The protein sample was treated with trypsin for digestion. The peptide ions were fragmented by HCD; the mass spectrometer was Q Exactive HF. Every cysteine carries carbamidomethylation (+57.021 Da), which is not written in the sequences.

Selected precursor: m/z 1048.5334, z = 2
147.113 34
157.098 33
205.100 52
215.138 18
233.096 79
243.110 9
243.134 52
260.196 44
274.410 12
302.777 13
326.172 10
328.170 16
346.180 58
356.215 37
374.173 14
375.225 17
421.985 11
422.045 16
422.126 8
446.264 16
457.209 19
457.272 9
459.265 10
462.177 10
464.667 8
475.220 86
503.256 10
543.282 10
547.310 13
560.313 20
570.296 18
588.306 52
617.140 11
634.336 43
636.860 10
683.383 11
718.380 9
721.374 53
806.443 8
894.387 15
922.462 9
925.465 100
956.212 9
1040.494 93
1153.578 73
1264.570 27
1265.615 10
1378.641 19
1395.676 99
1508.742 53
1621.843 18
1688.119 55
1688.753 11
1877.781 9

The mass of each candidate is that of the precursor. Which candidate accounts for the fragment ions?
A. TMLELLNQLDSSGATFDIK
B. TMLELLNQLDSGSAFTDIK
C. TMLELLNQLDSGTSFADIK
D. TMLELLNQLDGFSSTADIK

D fits best. A count of matched b and y ions gives 13 for A, 13 for B, 14 for C and 17 for D.

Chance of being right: 0.99
Assignments:
  925.465 y9
  1395.676 y13
  1040.494 y10
  475.220 b4
  233.096 b2
  1153.578 y11
  346.180 b3
  1508.742 y14
  721.374 y7
  205.100 a2
  243.134 LE internal
  588.306 b5
  260.196 y2
  634.336 y6
  356.215 LEL internal
  147.113 y1
  560.313 a5
  1378.641 y13-NH3
  457.209 b4-H2O
  215.138 LE-CO internal
  1621.843 y15
  570.296 b5-H2O
  375.225 y3
  328.170 b3-H2O
  446.264 y4
  374.173 MLE internal
  547.310 y5
  683.383 b6-H2O
  243.110 NQ internal